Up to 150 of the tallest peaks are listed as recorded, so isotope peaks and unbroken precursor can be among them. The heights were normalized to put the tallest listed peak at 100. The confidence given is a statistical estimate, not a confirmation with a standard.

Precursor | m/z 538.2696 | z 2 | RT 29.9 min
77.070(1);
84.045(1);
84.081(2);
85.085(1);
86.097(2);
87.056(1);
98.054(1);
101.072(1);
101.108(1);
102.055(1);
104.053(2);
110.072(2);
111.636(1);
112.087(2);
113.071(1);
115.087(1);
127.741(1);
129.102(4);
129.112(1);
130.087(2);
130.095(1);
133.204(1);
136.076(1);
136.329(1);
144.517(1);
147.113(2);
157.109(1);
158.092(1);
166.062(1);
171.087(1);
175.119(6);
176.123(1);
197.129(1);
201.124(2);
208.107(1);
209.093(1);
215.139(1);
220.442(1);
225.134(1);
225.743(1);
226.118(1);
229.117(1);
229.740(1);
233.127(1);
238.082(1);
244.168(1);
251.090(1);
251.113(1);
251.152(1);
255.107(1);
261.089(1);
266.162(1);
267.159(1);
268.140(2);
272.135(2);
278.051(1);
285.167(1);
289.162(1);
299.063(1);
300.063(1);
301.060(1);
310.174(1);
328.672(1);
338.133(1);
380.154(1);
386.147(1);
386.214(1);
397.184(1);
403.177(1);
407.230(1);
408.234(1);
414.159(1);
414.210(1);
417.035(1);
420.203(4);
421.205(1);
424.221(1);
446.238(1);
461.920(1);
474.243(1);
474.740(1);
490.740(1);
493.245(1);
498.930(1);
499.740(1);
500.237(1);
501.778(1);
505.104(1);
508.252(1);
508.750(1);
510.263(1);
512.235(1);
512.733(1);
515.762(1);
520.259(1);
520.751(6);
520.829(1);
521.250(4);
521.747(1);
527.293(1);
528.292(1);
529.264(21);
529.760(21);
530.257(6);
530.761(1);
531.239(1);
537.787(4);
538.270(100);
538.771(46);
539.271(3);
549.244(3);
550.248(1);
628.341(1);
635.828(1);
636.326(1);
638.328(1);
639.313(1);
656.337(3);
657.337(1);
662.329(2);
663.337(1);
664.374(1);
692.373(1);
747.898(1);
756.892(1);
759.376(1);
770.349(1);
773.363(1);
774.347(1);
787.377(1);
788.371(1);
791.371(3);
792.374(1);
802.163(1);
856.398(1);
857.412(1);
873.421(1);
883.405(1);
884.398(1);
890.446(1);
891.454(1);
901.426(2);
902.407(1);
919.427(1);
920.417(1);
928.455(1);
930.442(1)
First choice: QREIEMNR, almost certain
Modified residues: none; Calculated mass: 1074.5240 Da; Share of listed intensity explained: 80%; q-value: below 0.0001; From protein: Unconventional myosin-VI (MYO6, Q9UM54); Protein positions: 1168-1175; Species: Homo sapiens; Residues whose order the peaks leave open: none
Identified fragments:
84.05 imm. E-H2O
86.10 imm. L/I
87.06 imm. N
101.07 a1
102.06 imm. E
104.05 imm. M
112.09 imm. R-NH3
129.11 imm. R
157.11 y1-H2O
158.09 y1-NH3
175.12 y1
176.12 y1 iso1
261.09 internal EM
267.16 b2-H2O
268.14 b2-NH3
272.14 y2-NH3
285.17 b2
289.16 y2
328.67 b5(2+)
386.21 a3
397.18 b3-NH3
403.18 y3-NH3
414.21 b3
420.20 y3
421.21 y3 iso1
474.24 y7(2+)
474.74 y7(2+) iso1
510.26 b4-NH3
527.29 b4
528.29 b4 iso1
529.26 prec-H2O(2+)
529.76 prec-NH3(2+)
530.26 prec-NH3(2+) iso1
530.76 prec-NH3(2+) iso2
531.24 y4-H2O
538.27 prec(2+)
538.77 prec(2+) iso1
539.27 prec(2+) iso2
549.24 y4
550.25 y4 iso1
628.34 a5
638.33 b5-H2O
639.31 b5-NH3
656.34 b5
657.34 b5 iso1
662.33 y5
663.34 y5 iso1
770.35 b6-NH3
773.36 y6-H2O
774.35 y6-NH3
787.38 b6
791.37 y6
792.37 y6 iso1
873.42 a7
883.41 b7-H2O
884.40 b7-NH3
901.43 b7
930.44 y7-NH3

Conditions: The study covers Homo sapiens and Mus musculus. Peptides were produced with trypsin as the protease. The mass spectrometer was Q Exactive.